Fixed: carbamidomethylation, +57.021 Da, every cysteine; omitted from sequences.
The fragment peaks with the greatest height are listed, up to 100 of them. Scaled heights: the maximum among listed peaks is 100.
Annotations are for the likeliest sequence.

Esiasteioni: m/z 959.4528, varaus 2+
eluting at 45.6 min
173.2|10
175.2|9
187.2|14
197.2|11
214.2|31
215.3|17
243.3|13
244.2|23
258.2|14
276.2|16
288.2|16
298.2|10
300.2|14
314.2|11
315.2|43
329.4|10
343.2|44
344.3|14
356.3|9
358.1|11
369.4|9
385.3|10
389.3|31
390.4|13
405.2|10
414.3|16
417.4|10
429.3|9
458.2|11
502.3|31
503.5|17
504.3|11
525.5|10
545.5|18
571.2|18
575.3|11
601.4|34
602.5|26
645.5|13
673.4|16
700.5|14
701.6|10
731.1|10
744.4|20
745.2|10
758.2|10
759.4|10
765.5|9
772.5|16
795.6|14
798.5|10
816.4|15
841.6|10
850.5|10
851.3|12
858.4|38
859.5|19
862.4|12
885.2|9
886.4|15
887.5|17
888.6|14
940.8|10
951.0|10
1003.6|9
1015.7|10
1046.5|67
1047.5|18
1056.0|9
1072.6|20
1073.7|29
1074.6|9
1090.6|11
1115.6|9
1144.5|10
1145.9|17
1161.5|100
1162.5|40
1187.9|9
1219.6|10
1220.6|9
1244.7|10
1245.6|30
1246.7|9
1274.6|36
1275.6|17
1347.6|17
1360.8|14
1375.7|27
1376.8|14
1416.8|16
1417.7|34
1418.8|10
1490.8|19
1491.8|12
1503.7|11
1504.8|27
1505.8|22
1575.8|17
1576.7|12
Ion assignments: no assignments
Putative IDs: no confident match

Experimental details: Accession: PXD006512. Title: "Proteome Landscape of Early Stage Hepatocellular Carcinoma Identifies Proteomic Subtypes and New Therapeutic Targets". This sample is of Homo sapiens origin. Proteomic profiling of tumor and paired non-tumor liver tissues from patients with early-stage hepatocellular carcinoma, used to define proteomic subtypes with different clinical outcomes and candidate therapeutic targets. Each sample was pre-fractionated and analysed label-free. Protein digestion was performed with trypsin. The peptide ions were fragmented by HCD; the mass spectrometer was Orbitrap Fusion. Fragment tolerance: 0.5 m/z.